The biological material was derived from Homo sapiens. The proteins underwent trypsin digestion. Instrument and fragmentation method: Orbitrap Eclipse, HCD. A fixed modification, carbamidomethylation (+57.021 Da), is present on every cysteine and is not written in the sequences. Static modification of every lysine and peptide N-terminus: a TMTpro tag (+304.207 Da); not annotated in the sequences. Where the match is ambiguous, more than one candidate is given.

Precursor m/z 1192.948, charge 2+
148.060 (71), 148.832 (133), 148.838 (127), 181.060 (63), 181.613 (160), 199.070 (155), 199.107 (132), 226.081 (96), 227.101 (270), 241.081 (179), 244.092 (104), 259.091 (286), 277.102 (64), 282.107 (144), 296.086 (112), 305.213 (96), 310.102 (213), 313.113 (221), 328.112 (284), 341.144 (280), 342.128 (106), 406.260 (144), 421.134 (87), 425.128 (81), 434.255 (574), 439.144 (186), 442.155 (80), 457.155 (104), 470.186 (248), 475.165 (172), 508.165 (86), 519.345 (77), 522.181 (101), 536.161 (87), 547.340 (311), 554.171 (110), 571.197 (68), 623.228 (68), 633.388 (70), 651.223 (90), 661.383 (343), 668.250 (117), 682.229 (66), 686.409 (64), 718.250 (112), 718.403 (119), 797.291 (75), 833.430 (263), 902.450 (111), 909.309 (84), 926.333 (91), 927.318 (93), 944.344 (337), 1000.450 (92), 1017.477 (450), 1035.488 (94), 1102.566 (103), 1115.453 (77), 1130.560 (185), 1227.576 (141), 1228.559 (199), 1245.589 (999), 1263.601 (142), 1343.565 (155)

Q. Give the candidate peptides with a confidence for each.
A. ELNGDS[Phospho]DLDPENES[Phospho]EEE - 99%

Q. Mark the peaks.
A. {"b9-H3PO4": 1245.589, "b1": 434.255, "b7-H3PO4": 1017.477, "b3": 661.383, "y8-H3PO4": 944.344, "b2": 547.340, "y2-H2O": 259.091, "internal-PEN": 341.144, "internal-PE": 227.101, "b5": 833.430, "internal-PENE": 470.186, "b8-H3PO4": 1130.560, "y4-H3PO4": 475.165, "b9": 1343.565, "a1": 406.260, "internal-PE-CO": 199.107, "b4": 718.403, "y6-H3PO4": 718.250, "b6-H3PO4": 902.450, "internal-DPE": 342.128, "internal-EN": 244.092, "internal-EN-H2O": 226.081, "intact tag": 305.213, "b7": 1115.453, "a2": 519.345, "y1": 148.060, "a3": 633.388, "y2": 277.102}

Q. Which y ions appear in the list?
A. y1 and y2.